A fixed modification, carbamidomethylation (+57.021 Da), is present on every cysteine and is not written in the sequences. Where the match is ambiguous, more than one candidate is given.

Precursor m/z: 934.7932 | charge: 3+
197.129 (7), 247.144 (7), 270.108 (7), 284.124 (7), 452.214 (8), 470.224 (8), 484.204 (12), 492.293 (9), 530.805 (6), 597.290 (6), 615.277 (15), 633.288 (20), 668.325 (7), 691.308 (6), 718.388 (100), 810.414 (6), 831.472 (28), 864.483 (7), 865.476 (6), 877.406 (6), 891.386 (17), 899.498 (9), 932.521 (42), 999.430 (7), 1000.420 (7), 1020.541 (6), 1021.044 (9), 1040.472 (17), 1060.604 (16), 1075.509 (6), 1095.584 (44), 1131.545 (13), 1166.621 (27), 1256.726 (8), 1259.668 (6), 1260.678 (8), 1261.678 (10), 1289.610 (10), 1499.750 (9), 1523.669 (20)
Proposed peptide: GPDTVYPFYPADAELAYTLPEFGIR [99%]
Mods: none
Chemical formula: C133H188N28O39
Calculated mass: 2801.3588 Da
Precursor error: -0.4 ppm
Intensity explained: 67%
Backbone bonds with an ion: 12 of 24
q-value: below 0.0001
Organism: Cupriavidus necator
Precursor neutral mass: 2801.358 Da
Residues the ladder does not order: G1-D3, T4-V5, P7-F8, P10-E14, P20-E21, F22-R25
Fragment matches:
y4 492.293
y6 718.388
y7 831.472
y8 932.521
y9 1095.584
y10 1166.621
b3 270.108
b5 470.224
b6 633.288
b8 877.406
b9 1040.472
b14 1523.669
b5-H2O 452.214
b6-H2O 615.277
PAD internal 284.124
PADAE internal 484.204
PADAEL internal 597.290
PFYPAD internal 691.308

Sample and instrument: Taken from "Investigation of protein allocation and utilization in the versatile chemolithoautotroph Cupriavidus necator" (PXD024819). Taxonomy: Cupriavidus necator H16. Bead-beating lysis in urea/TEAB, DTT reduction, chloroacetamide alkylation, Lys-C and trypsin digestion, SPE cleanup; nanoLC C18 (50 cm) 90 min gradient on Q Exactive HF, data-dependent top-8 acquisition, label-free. Experimental condition: strain: H16 (DSM 428); genome: GCA_000009285.2; material: whole cells; setting: chemostat steady state; medium: minimal medium, ammonium limitation (fructose carbon source); dilution rate: 0.25 per hour. Enzymatic digestion was performed using trypsin. Mass spectrometer: Q Exactive HF. Fragmentation method: HCD.